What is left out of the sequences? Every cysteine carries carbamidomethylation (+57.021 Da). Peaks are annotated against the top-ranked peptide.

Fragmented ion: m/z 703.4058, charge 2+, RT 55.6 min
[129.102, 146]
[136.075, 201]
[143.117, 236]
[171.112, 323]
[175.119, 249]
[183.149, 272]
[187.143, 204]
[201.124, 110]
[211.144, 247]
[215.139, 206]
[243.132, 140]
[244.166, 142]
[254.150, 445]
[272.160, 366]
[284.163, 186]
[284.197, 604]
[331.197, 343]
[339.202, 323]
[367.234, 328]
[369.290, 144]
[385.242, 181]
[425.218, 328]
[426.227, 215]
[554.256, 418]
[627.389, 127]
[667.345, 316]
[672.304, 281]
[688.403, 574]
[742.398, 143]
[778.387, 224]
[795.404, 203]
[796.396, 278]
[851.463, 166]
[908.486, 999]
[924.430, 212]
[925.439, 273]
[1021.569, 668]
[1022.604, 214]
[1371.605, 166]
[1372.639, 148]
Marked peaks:
y2	244.17
y3	331.20
y6	688.40
y7	851.46
y8	908.49
y9	1021.57
b2	171.11
b3	272.16
b4	385.24
y1-H2O	129.10
b3-H2O	254.15
b4-H2O	367.23
a2	143.12
PL-CO internal	183.15
IT-CO internal	187.14
PL internal	211.14
IT internal	215.14
LLG internal	284.20
Imm-Y	136.08
Matches:
- GITLLGYPLFSPK: confident, 99%
Chemical formula: C69H108N14O17 | Matched intensity: 59% | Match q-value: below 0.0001 | Source protein: Sporulation-specific protein 73 (SPO73, P40031) | Protein's organism: Saccharomyces cerevisiae | Neutral mass: 1404.797 Da | Residues whose order the peaks leave open: G1-I2, P8-F10, P12-K13

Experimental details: Source species: Saccharomyces cerevisiae. Sample details: method: Orbitrap Fusion Lumos, C-terminal FLAG tag dataset. The digesting enzyme was trypsin.